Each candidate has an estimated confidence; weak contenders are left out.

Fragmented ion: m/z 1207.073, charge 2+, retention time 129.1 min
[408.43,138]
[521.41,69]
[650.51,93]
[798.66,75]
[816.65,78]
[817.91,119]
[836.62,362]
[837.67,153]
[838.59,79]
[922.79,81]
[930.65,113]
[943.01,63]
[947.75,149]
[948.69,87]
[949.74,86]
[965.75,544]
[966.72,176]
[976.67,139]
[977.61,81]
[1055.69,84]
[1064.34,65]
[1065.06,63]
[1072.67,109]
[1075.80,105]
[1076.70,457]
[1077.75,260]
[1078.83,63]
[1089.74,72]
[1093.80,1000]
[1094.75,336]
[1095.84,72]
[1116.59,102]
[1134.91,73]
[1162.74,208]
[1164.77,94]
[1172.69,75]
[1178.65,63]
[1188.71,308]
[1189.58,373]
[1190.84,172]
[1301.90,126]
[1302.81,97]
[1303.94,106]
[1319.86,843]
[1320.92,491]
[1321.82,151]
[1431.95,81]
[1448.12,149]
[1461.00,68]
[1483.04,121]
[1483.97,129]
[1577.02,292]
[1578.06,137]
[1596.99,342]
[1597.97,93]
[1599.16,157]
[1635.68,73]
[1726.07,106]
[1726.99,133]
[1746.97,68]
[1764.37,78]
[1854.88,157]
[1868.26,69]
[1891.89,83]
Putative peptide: VSVLC(cam)QEN(deam)YLIQEGEEITC(cam)K (likely); alternatively VSVLC(cam)Q(deam)ENYLIQEGEEITC(cam)K (unlikely)
Species: Homo sapiens
Peak assignments (first sequence): y3 (408.43), y4 (521.41), y5 (650.51), b7-H2O (798.66), b7 (816.65), y7 (836.62), y7 13C (837.67), y8 (965.75), y8 13C (966.72), y17-H2O 2+ (1055.69), y9-H2O (1075.80), b9-H2O (1076.70), y9 (1093.80), b10-NH3 (1190.84), y11-H2O (1301.90), y11-H2O 13C (1302.81), b11-NH3 (1303.94), y11 (1319.86), b12-NH3 (1431.95), y12 (1483.04), y12 13C (1483.97), y13 (1597.97), y14 (1726.99), b15-NH3 (1746.97)

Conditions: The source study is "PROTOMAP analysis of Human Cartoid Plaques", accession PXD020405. Organism(s): Homo sapiens. 100 µg protein extract separated on 10% SDS-PAGE; each lane cut into 22 bands, in-gel trypsin digestion; label-free LC-MS/MS on LTQ or LTQ Orbitrap Velos. The sample: material: carotid atherosclerotic plaque tissue; clinical group: carotid atherosclerosis; method: SDS-PAGE in-gel tryptic digest, label-free LC-MS/MS; fraction: gel band 3. Enzyme: trypsin. The fragments were produced by CID. Fragments were measured at unit resolution, so match them within 0.5 m/z.